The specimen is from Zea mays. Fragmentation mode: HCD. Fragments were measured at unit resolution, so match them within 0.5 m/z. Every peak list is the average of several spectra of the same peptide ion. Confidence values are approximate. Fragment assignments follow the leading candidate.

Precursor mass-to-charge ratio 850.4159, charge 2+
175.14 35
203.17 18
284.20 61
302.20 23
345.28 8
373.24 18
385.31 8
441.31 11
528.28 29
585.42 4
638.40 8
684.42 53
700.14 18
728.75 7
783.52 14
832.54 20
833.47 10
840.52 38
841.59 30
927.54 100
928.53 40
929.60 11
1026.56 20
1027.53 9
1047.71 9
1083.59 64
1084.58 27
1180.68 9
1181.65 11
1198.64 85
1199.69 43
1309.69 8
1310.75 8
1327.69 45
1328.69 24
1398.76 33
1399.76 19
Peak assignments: 175.14 y1 or a2; 203.17 b2; 284.20 b3-H2O; 302.20 b3; 345.28 a4; 373.24 b4; 441.31 y3; 528.28 y4; 684.42 y6; 700.14 y14++; 783.52 y7; 832.54 a9; 840.52 y8; 927.54 y9; 928.53 y9 M+1; 1026.56 y10; 1027.53 y10 M+1; 1083.59 y11; 1084.58 y11 M+1; 1180.68 y12-H2O; 1181.65 y12-NH3; 1198.64 y12; 1199.69 y12 M+1; 1309.69 y13-H2O; 1327.69 y13; 1328.69 y13 M+1; 1398.76 y14; 1399.76 y14 M+1
Candidate sequences:
- TTVAEN(deam)GVSGVGVSEHR (very strong, 99%)
Intensity explained: 90%
Backbone bonds with an ion: 12 of 16
Residues whose order the peaks leave open: G12-V13, E15-R17